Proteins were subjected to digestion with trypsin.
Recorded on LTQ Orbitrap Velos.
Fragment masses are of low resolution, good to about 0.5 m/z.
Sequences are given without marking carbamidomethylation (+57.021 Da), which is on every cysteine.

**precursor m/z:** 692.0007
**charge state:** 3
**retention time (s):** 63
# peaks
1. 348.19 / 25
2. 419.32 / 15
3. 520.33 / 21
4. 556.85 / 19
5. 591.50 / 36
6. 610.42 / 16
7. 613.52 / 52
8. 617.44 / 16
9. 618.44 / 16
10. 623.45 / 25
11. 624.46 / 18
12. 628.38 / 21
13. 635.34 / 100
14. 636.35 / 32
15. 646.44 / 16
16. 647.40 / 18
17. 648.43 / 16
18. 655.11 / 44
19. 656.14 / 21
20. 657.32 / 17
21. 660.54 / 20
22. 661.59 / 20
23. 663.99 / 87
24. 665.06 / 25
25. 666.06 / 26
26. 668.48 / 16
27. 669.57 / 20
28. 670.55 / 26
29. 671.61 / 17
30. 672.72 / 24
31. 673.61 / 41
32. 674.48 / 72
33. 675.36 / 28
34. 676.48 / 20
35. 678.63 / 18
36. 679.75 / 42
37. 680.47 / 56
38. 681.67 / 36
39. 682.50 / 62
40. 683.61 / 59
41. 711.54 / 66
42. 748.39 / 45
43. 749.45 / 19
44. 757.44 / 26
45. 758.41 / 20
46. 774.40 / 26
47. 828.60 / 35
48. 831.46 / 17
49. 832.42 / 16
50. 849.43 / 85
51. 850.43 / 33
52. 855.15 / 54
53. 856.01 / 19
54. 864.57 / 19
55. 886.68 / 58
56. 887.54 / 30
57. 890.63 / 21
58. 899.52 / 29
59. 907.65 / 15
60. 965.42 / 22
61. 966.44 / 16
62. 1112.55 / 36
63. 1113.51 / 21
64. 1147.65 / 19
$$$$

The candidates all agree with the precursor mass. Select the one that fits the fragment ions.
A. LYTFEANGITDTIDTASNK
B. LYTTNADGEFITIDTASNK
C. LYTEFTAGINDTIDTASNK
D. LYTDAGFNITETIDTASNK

(B)
The matched b and y ions number 9 for A, 11 for B, 9 for C and 7 for D.

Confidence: confident
Fragment annotation: y3 +SNK 348.19, y4 +A 419.32, y5 +T 520.33, y6 +D 635.34, y7 +I 748.39, y8 +T 849.43, y17²⁺ 899.52, b9 965.42, b10 +F 1112.55, b10²⁺ 556.85, b11²⁺ +I 613.52, b12²⁺ +T 663.99, b15²⁺ +IDT 828.60, b17²⁺ +AS 907.65, y8-H2O 831.46, b13-H2O²⁺ 711.54, b16-H2O²⁺ 855.15, y6 iso1 636.35, y7 iso1 749.45, y8 iso1 850.43, b9 iso1 966.44, b10 iso1 1113.51